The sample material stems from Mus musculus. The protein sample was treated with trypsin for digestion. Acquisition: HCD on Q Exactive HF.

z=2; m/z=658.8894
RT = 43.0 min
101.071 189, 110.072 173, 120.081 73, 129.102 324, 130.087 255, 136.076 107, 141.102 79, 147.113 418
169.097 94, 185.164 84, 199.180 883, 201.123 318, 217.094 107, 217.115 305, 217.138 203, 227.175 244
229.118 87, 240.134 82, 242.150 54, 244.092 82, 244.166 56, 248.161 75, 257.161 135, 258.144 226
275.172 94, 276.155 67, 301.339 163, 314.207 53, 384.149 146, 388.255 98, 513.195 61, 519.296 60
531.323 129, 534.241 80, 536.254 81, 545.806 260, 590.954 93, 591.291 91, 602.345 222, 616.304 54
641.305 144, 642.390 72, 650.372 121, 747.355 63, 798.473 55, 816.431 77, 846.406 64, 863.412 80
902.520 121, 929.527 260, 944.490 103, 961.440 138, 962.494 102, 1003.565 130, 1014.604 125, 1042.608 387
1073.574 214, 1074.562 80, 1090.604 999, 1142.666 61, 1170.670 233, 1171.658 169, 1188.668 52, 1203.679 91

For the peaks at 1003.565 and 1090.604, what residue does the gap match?
The gap comes to 87.039. The residue that fits is serine (S), residue mass 87.032.

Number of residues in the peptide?
The peptide has 11 residues.

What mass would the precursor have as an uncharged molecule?
The m/z less the proton mass (1.00728), all multiplied by 2, is 1315.764 Da.

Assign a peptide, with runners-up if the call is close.
IISTQRVMLQK [very high, 99%]

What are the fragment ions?
101.071 immonium Q, 129.102 y1-H2O, 130.087 y1-NH3, 147.113 y1, 199.180 a2, 201.123 internal-IS, 227.175 b2, 242.150 internal-LQ, 257.161 y2-H2O, 258.144 y2-NH3, 275.172 y2, 314.207 b3, 388.255 y3, 519.296 y4, 545.806 y9++, 602.345 y10++, 650.372 precursor-NH3++, 798.473 b7, 902.520 y7, 929.527 b8, 1003.565 y8, 1042.608 b9, 1073.574 y9-NH3, 1090.604 y9, 1142.666 a10, 1170.670 b10, 1203.679 y10